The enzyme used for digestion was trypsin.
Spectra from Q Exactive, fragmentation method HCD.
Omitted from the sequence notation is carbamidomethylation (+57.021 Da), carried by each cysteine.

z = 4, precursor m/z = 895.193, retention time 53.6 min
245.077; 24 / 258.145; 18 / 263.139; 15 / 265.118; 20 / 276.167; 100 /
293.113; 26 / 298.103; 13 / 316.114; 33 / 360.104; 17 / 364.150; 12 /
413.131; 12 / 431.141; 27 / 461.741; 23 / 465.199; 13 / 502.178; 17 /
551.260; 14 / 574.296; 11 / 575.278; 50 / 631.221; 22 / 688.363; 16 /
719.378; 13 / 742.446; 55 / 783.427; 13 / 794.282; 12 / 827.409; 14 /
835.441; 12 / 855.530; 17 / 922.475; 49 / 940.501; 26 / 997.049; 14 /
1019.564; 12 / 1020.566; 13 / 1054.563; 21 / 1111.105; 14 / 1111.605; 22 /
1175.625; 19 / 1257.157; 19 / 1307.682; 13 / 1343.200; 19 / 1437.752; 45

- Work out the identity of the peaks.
  y2 276.167
y5 575.278
y6 688.363
y8 922.475
y8++ 461.741
y13 1437.752
y13++ 719.378
y14++ 783.427
y17++ 940.501
y18++ 997.049
y19++ 1054.563
y20++ 1111.105
y21++ 1175.625
y22++ 1257.157
y23++ 1307.682
y24++ 1343.200
b3 316.114
b4 431.141
b5 502.178
b6 631.221
b7 794.282
b3-H2O 298.103
b4-H2O 413.131
internal-DE 245.077
internal-YV 263.139
internal-TY 265.118
internal-EY 293.113
internal-DED 360.104
internal-AEY 364.150
internal-ATYE 465.199
y20++ isotope 1111.605

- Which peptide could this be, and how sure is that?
  ADEDAEYVATYEIDLSQVKPTVAFPHLPSN(+0.98)TR
Certainty: 98%